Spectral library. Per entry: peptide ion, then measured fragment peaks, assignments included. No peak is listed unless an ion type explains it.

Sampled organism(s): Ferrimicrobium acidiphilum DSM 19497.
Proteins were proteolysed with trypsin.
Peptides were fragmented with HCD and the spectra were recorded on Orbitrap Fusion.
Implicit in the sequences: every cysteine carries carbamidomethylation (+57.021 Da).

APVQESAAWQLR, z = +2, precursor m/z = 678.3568
141.101 20 a2
159.092 3 imm W
169.096 33 b2
169.133 10 int PV-CO
175.118 9 y1
197.129 3 int PV
228.133 8 int VQ
250.153 3 b3-H2O
258.108 5 int QE
268.165 19 b3
288.202 7 y2
325.186 14 int PVQ
379.196 5 b4-NH3
396.224 22 b4
416.261 13 y3
454.229 9 int PVQE
497.274 4 a5
525.265 20 b5
535.771 13 y9-H2O++
541.263 4 int PVQES
544.778 10 y9++
602.341 21 y4
612.300 6 b6
633.833 3 y11-H2O++
634.323 9 y11-NH3++
642.840 60 y11++
665.328 6 b7-H2O
669.352 12 precursor-H2O++
669.844 20 precursor-NH3++
673.379 31 y5
683.339 9 b7
744.415 23 y6
754.372 8 b8
831.448 84 y7
942.479 7 y8-H2O
960.490 98 y8
1070.545 7 y9-H2O
1071.522 13 y9-NH3
1088.549 100 y9
1187.621 55 y10
ID confidence: 0.99

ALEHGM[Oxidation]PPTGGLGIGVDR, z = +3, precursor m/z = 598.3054
171.114 6 int GL
175.118 9 y1
185.129 4 b2
228.134 8 int GGL
280.163 4 y5++
290.144 3 y2
328.145 4 b6++
376.674 9 b7++
389.214 5 y3
410.205 4 int PPTGG
425.199 3 b8++
446.236 66 y4
475.725 6 b9++
495.228 5 b10-H2O++
504.237 11 b10++
508.256 7 b5
521.291 7 y11++
523.738 10 b11-H2O++
532.746 21 b11++
559.321 19 y5
560.811 10 y12-H2O++
569.814 38 y12++
589.286 11 b12++
591.288 4 b6-CH4SO
592.301 24 precursor-H2O+++
608.793 4 b13-H2O++
616.342 100 y6
617.799 16 b13++
655.287 68 b6
729.427 13 y7
752.339 9 b7
786.450 18 y8
843.469 47 y9
944.515 19 y10
950.436 3 b9
1000.484 4 b11-CH4SO
1041.569 8 y11
1046.463 5 b11-H2O
1064.482 44 b11
1177.558 5 b12
1234.588 19 b13
ID confidence: 0.99

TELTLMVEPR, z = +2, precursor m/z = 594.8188
203.102 41 a2
231.098 47 b2
272.172 24 y2
427.222 20 b4-H2O
500.284 31 y4
631.327 58 y5
744.413 67 y6
845.459 100 y7
958.543 80 y8
ID confidence: 0.99